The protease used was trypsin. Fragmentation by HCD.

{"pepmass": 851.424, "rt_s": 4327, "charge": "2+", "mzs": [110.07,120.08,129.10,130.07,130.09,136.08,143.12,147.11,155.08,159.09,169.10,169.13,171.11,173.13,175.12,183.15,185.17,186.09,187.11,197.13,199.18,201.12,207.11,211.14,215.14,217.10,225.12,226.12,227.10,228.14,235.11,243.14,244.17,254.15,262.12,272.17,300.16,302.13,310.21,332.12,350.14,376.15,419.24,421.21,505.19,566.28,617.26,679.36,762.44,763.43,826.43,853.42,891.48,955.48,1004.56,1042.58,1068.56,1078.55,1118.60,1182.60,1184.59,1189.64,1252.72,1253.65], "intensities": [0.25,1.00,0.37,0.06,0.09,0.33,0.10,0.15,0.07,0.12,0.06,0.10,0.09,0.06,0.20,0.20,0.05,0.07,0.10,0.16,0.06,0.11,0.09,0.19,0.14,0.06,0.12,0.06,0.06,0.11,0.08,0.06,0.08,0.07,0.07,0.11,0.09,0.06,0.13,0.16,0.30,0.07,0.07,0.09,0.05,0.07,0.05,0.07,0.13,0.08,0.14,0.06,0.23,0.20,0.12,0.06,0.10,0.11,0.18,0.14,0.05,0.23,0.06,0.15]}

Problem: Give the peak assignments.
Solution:
175.12: y1 +R
272.17: y2 +P
419.24: y3 +F
566.28: y4 +M(ox)
679.36: y5 +L
826.43: y6 +F
955.48: y7 +E
1068.56: y8 +L
1182.60: y9 +N
1253.65: y10 +A
235.11: b2 +FS
350.14: b3 +D
762.44: y6-CH4SO
891.48: y7-CH4SO
1004.56: y8-CH4SO
1118.60: y9-CH4SO
1189.64: y10-CH4SO
217.10: b2-H2O
332.12: b3-H2O
617.26: b6-NH3
207.11: a2
302.13: int. SDV
120.08: Imm-F

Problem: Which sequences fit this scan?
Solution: FSDVANLEFLM(ox)FPR, probability 0.90